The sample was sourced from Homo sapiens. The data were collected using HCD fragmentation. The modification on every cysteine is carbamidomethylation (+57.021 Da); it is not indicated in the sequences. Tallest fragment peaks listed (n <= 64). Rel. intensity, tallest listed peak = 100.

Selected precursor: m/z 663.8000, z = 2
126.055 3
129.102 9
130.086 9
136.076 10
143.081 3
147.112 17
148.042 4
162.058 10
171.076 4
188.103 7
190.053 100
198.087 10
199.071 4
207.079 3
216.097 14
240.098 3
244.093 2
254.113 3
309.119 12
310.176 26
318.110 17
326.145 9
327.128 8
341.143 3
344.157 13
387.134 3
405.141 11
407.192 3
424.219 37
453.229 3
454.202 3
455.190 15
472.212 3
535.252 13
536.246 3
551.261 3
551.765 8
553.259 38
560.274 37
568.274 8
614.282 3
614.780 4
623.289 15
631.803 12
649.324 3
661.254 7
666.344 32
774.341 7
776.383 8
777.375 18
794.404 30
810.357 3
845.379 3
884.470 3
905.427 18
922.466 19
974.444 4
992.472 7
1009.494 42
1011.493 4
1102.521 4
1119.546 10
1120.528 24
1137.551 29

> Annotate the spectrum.
129.102 [y1-H2O+]; 130.086 [y1-NH3+]; 136.076 [imm(Y)]; 147.112 [y1+]; 162.058 [a1+]; 188.103 [int QS-CO]; 190.053 [b1+]; 198.087 [int QS-H2O]; 216.097 [int QS]; 244.093 [int EN]; 254.113 [b2-CH4SO+]; 310.176 [y2+]; 318.110 [b2+]; 326.145 [int QSQ-H2O]; 341.143 [b3-CH4SO+]; 344.157 [int QSQ]; 387.134 [b3-H2O+]; 405.141 [b3+]; 407.192 [y3-NH3+]; 424.219 [y3+]; 472.212 [int QSQQ]; 535.252 [y4-H2O+]; 553.259 [y4+]; 560.274 [y9-H2O++]; 631.803 [precursor-CH4SO++]; 649.324 [y5-NH3+]; 661.254 [b5+]; 666.344 [y5+]; 774.341 [b6+]; 776.383 [y6-H2O+]; 777.375 [y6-NH3+]; 794.404 [y6+]; 905.427 [y7-NH3+]; 922.466 [y7+]; 992.472 [y8-NH3+]; 1009.494 [y8+]; 1119.546 [y9-H2O+]; 1120.528 [y9-NH3+]; 1137.551 [y9+]

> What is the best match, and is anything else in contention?
1) (+42.01)-M(+15.99)QSQQLENYK (prob. 90%)

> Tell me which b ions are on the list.
b1, b2, b3, b5 and b6.